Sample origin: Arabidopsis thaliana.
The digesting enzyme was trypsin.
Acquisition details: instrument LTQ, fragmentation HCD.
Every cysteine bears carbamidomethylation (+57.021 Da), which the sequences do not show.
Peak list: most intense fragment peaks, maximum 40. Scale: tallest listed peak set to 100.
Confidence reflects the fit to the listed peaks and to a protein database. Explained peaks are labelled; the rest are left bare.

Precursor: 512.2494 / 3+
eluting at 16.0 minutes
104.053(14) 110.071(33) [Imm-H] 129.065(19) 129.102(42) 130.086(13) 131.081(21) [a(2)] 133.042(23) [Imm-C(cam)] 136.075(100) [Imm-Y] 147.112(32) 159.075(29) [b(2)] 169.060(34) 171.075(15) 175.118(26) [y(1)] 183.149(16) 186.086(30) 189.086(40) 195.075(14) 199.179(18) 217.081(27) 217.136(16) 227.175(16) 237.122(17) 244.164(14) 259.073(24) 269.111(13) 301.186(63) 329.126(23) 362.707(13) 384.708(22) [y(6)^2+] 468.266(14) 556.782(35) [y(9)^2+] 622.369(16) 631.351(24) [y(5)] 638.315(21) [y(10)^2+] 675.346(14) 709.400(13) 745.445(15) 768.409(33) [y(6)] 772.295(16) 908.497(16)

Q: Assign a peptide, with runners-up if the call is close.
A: TGTYCAIHNTIQR (confidence 0.90)

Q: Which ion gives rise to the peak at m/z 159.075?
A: The m/z 159.075 peak is b(2), meaning the first 2 residues (TG), charge 1+.

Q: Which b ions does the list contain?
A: b2.

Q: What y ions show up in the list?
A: y1, y5, y6, y9 and y10.

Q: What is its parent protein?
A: Protein-tyrosine-phosphatase PTP1 (PTP1, O82656), residues 272 to 284 (shared; other genes: 2).